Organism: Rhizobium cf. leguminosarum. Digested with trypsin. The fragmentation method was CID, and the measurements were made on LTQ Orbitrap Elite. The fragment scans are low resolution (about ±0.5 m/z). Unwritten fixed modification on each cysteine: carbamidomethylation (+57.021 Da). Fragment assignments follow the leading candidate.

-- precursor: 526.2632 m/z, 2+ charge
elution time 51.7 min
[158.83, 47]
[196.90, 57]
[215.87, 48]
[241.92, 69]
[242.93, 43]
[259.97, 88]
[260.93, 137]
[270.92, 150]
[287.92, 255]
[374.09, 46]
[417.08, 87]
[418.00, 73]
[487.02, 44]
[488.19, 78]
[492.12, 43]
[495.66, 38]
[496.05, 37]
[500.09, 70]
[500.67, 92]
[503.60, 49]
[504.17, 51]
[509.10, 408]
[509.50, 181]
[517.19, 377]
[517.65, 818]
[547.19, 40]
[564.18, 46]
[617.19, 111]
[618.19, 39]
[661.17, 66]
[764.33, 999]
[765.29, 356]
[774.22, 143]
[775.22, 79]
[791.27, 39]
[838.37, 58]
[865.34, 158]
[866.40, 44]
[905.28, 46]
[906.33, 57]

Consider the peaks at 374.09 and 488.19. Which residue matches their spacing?
The match is asparagine (N): gap 114.10, residue mass 114.04.

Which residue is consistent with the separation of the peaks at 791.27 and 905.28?
With a residue mass of 114.04, asparagine (N) matches the gap of 114.01.

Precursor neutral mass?
First m/z − 1.00728, then × 2: 1050.512 Da.

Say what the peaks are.
ion	m/z
a2	259.97
y2	260.93
b2	287.92
y3	374.09
b3-18	417.08
y4	488.19
precursor-18^2	517.19
b4	564.18
y5	617.19
y5 13C	618.19
b5-17	661.17
y6	764.33
y6 13C	765.29
b6-17	774.22
b6-17 13C	775.22
b6	791.27
y7	865.34
y7 13C	866.40
b7	905.28

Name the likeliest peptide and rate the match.
WTFENLNK - secure, 99%

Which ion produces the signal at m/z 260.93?
Assignment for m/z 260.93: y2, i.e. the last 2 residues (NK), charge 1+.

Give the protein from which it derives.
Cytochrome c family protein (BMW22_21275, A0A1L3ZDT8, Rhizobium leguminosarum), residues 130 to 137; number of other genes with the same peptide: 4.